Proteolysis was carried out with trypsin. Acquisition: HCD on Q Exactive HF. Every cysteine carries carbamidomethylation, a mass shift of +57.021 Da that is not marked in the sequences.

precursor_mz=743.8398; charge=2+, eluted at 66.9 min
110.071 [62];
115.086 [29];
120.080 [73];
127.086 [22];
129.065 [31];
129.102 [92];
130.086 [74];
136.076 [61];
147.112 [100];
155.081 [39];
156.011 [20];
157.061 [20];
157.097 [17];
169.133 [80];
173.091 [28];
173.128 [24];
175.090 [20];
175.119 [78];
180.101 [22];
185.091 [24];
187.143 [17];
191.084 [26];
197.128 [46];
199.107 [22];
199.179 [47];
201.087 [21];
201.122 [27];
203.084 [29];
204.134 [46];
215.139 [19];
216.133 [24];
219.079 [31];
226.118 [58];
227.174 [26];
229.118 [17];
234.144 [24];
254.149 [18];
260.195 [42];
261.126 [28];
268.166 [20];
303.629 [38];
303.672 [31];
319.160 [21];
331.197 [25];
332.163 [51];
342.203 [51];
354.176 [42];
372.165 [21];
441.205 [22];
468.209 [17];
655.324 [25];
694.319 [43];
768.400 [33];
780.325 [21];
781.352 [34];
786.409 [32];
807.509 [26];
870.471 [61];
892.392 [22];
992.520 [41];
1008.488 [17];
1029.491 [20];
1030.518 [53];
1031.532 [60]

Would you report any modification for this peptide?
Yes. Modification entry: oxidation on M1 and oxidation on M4.

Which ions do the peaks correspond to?
y(1) = 147.112, y(2) = 204.134, y(3) = 319.160, y(6) = 694.319, y(7) = 781.352, b(2) = 219.079, b(3) = 332.163, y(1)-H2O = 129.102, y(1)-NH3 = 130.086, y(8)-NH3 = 892.392, b(2)-CH4SO = 155.081, b(3)-CH4SO = 268.166, a(2) = 191.084, imm(F) = 120.080

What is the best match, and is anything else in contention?
M[Oxidation]AIM[Oxidation]VQSPMFDGK, probability 0.99

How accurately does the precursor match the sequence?
The expected m/z is 743.8406, making the error -1.0 ppm.